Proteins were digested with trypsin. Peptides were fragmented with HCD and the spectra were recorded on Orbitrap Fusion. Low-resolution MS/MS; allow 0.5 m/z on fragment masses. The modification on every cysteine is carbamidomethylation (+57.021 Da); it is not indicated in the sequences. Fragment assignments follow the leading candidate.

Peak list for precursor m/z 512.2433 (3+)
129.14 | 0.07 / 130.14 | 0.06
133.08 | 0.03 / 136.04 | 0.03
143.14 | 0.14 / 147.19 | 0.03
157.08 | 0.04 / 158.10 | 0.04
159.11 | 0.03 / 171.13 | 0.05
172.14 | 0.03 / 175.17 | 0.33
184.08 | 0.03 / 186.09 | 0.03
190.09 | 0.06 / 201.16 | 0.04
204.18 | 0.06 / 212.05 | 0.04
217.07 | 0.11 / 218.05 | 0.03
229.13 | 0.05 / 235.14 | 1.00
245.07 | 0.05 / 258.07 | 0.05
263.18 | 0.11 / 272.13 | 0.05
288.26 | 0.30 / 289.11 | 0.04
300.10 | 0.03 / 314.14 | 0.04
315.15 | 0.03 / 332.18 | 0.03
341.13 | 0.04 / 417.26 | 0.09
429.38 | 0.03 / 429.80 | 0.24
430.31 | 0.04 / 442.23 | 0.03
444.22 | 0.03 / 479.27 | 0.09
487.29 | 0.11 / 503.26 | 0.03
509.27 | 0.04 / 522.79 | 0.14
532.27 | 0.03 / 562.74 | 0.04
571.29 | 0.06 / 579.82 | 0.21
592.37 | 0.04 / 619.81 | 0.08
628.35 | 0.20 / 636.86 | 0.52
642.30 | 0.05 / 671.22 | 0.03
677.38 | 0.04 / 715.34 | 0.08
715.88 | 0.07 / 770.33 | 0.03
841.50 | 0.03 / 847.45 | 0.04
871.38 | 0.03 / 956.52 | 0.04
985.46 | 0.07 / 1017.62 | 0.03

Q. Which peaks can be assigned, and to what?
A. [(235.14, "a2"), (636.86, "y11++"), (175.17, "y1"), (288.26, "y2"), (429.80, "y7++"), (579.82, "y10++"), (522.79, "y9++"), (487.29, "y8++"), (263.18, "b2"), (417.26, "y3"), (677.38, "b6"), (847.45, "b8"), (532.27, "y4")]

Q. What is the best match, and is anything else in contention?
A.
- DFNNADAVRDELR (confidence 0.99)

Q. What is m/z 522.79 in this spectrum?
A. Identity of m/z 522.79: y9++ - the last 9 residues (ADAVRDELR), charge 2+.

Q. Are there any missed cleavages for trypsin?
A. The peptide has 1, after R9.

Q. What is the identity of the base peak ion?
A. m/z 235.14 is due to a2, that is, the first 2 residues (DF), charge 1+, minus CO.

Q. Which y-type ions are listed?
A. y1, y2, y3, y4, y7, y8, y9, y10 and y11.